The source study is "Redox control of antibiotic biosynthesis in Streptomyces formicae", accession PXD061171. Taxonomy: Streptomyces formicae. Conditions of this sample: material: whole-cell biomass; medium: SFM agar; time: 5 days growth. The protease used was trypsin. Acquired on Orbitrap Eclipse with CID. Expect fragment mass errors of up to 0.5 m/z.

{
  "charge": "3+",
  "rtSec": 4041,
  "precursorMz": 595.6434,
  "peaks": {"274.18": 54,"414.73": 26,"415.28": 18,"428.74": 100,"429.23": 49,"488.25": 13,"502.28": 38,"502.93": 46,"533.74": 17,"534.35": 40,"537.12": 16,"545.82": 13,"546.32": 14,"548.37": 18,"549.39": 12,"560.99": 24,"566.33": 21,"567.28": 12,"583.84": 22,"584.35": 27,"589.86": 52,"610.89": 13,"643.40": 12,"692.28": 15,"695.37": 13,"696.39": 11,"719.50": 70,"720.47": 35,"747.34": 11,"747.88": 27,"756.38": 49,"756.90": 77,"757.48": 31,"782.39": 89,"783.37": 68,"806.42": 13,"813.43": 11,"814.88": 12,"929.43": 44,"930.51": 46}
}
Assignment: [TMTpro]-VLSDHFSEYEVR
Confidence: very strong, 99%
Mods: a TMTpro tag on the N-terminus; Calculated mass: 1783.9066 Da; Intensity explained: 50%; Backbone bonds with an ion: 7 of 11; From protein: KanY protein (KY5_6795, A0A291QK33); Observed mass: 1783.908 Da
Annotation: 274.18 -> y2, 428.74 -> b5^2+, 502.28 -> b6^2+, 533.74 -> y8^2+, 545.82 -> b7^2+, 548.37 -> y4-H2O, 566.33 -> y4, 589.86 -> precursor-H2O^3+, 692.28 -> b9^2+, 695.37 -> y5, 719.50 -> b4, 720.47 -> b4 13C, 747.34 -> b10-H2O^2+, 756.38 -> b10^2+, 782.39 -> y6, 929.43 -> y7